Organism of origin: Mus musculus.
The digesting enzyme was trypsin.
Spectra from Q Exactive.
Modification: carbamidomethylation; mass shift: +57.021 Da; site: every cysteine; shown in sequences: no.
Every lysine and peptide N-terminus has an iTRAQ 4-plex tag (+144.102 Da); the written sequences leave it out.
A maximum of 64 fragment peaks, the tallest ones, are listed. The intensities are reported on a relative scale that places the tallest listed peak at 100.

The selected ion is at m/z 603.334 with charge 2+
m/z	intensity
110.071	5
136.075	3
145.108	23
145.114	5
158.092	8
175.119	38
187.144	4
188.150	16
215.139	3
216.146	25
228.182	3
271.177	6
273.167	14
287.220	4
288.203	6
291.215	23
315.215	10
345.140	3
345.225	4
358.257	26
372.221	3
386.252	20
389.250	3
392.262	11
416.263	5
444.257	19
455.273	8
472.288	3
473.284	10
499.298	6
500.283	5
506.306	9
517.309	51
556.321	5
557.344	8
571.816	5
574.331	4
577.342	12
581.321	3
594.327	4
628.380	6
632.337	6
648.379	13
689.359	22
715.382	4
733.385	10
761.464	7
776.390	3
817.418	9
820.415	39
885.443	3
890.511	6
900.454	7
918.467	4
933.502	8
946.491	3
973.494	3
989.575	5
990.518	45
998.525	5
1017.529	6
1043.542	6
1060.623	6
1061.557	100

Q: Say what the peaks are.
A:
| m/z | ion |
|---|---|
| 175.119 | y1+ |
| 288.203 | y2+ |
| 389.250 | y3+ |
| 517.309 | y4+ |
| 632.337 | y5+ |
| 733.385 | y6+ |
| 820.415 | y7+ |
| 933.502 | y8+ |
| 990.518 | y9+ |
| 216.146 | b1+ |
| 273.167 | b2+ |
| 386.252 | b3+ |
| 473.284 | b4+ |
| 574.331 | b5+ |
| 689.359 | b6+ |
| 817.418 | b7+ |
| 918.467 | b8+ |
| 158.092 | y1-NH3+ |
| 271.177 | y2-NH3+ |
| 372.221 | y3-NH3+ |
| 499.298 | y4-H2O+ |
| 500.283 | y4-NH3+ |
| 973.494 | y9-NH3+ |
| 455.273 | b4-H2O+ |
| 556.321 | b5-H2O+ |
| 900.454 | b8-H2O+ |
| 188.150 | a1+ |
| 358.257 | a3+ |
| 594.327 | p-H2O++ |
| 187.144 | internal-TL-CO |
| 215.139 | internal-TL |
| 345.140 | internal-TDQ |
| 145.108 | whole tag |

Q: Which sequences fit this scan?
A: AGLSTDQTLR (confident, 99%)